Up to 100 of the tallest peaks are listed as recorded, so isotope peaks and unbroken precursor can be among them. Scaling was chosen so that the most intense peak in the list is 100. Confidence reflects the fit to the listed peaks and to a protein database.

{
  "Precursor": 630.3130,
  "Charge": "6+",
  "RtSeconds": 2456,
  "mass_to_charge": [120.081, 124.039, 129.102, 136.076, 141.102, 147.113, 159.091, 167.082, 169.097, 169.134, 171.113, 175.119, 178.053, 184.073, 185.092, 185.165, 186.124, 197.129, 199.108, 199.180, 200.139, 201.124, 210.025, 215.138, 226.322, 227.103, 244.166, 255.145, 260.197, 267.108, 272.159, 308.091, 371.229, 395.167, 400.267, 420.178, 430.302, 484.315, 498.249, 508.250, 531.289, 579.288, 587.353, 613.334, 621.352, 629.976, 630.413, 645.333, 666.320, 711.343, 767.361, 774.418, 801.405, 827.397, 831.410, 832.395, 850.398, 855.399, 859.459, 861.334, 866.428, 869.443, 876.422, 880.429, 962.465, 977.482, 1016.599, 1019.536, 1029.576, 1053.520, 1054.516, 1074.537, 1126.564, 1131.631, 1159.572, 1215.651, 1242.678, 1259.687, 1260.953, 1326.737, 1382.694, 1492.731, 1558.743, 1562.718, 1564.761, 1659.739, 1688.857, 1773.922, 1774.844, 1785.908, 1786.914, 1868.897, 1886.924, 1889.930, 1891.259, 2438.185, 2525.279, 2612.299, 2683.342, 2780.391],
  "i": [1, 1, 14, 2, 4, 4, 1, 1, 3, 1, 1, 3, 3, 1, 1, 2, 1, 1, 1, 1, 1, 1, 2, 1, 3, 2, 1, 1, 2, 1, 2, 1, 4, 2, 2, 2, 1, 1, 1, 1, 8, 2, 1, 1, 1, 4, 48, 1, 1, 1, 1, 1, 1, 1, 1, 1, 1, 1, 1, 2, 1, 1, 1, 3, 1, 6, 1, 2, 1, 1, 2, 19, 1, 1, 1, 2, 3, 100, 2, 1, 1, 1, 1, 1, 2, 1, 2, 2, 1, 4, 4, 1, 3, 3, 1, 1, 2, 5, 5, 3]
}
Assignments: 129.102 (y1-H2O), 147.113 (y1), 260.197 (y2), 267.108 (b2), 371.229 (y4-NH3), 395.167 (b3), 498.249 (y14^3+), 508.250 (b4), 579.288 (b5), 587.353 (y7), 666.320 (b6), 767.361 (b7), 850.398 (b8-H2O), 876.422 (y9), 1382.694 (b26^2+), 1492.731 (y14), 1688.857 (y16), 1785.908 (y17), 1786.914 (y17 M+1), 2525.279 (y24), 2612.299 (y25), 2683.342 (y26), 2780.391 (y27)
Proposed peptide: EHQLASTTEPASSSRPPSQPPVPRPEHC[+57.0215]EGAAAGLK
Confidence: 0.90
Modified residues: carbamidomethylation on C28 | Monoisotopic mass: 3775.8336 Da | Precursor mass error: +0.2 ppm | Matched intensity: 18% | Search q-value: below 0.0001 | Protein match: Mammary tumor virus receptor 2, isoform CRA_a (Znrd2, A6HZ96) | Protein positions: 98-133 | Order taken from the database: E1-H2, T8-E9, S13-Q19, P21-V22, P23-E26, C28-E29, G30-G34

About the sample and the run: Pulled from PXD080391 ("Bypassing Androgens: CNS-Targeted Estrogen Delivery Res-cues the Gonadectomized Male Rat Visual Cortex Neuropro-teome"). This one is from Rattus norvegicus. Sample conditions: strain: Brown Norway; material: visual cortex; treatment: orchiectomy. The digestion used trypsin. The instrument used was Orbitrap Exploris 480.